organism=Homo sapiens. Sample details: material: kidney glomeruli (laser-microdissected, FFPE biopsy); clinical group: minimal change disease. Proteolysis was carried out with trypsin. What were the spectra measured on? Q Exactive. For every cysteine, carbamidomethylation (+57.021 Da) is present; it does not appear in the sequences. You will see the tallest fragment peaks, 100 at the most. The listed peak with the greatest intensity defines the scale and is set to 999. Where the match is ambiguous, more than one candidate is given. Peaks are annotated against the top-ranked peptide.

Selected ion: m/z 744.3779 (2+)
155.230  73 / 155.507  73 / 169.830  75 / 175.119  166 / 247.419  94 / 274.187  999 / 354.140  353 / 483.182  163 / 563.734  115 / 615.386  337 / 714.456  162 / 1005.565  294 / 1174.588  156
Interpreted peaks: 175.119 is y_1, 274.187 is y_2, 615.386 is y_5, 714.456 is y_6, 1005.565 is y_8, 354.140 is b_3, 483.182 is b_4
Top hit: (-17.03)-QNQEYQVLLDVR (0.99)
Modified residues: cyclisation to pyroglutamate on the N-terminus
Elemental formula: C65H102N18O22
Monoisotopic mass: 1486.7416 Da
Precursor error: -0.2 ppm
Neutral mass: 1486.741 Da
Stretches of unproven order: Q1-Q3, Y5-Q6, L8-D10